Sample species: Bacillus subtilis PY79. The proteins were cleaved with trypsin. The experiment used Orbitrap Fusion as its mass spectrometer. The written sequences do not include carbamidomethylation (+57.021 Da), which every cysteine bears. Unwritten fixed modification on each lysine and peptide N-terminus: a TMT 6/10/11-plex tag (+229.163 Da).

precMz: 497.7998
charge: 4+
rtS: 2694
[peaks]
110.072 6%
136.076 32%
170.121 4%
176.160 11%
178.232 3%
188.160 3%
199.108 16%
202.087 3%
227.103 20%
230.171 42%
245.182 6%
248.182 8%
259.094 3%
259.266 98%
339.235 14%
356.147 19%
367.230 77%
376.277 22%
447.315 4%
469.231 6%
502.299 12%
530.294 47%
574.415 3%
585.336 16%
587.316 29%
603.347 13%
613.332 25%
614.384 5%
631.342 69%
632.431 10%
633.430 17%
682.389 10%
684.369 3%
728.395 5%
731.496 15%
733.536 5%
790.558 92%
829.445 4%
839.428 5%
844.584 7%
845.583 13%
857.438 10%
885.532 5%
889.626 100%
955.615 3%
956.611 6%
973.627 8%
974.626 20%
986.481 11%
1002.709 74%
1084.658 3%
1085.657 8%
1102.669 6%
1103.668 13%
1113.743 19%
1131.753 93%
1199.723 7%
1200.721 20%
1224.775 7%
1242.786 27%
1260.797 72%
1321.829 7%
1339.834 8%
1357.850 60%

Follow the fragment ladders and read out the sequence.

Precursor: m/z 497.7998; charge: 4+; neutral mass: 1987.170 Da.

From a start of water plus a proton (19.018), the y ions read from the C-terminal end:
y1 376.277: +357.259 = K(+229.16)
y2 733.536: +357.259 = K(+229.16)
y3 790.558: +57.022 = G
y4 889.626: +99.068 = V
y5 1002.709: +113.083 = L/I
y6 1131.753: +129.044 = E
y7 1260.797: +129.044 = E
y8 1357.850: +97.053 = P
From the final y ion to the full peptide (MH+): 630.33 = a gap (residues unknown)

b-ion ladder, read starting at the N-terminus, from a single proton (1.007):
b1 367.230: +366.223 = H with the terminal +229.16
b2 530.294: +163.064 = Y
b3 631.342: +101.048 = T
b4 728.395: +97.053 = P
b5 857.438: +129.043 = E
b6 986.481: +129.043 = E

Peptide match HYTPEELVGKK; calc. mass 1987.171 Da. The mass differences alone cannot distinguish L from I.

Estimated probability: 0.99
Assignments: 889.626 y4, 1131.753 y6, 790.558 y3, 367.230 b1, 1002.709 y5, 1260.797 y7, 631.342 b3, 1357.850 y8, 530.294 b2, 230.171 intact tag, 136.076 Imm-Y, 1242.786 y7-H2O, 613.332 b3-H2O, 376.277 y1, 227.103 PE internal, 356.147 PEE internal, 1113.743 y6-H2O, 199.108 TP internal, 339.235 a1, 603.347 a3, 502.299 a2, 986.481 b6, 857.438 b5, 1339.834 y8-H2O, 245.182 y2+++, 469.231 PEEL internal, 110.072 Imm-H, 733.536 y2, 839.428 b5-H2O, 728.395 b4, 829.445 a5, 259.094 EE internal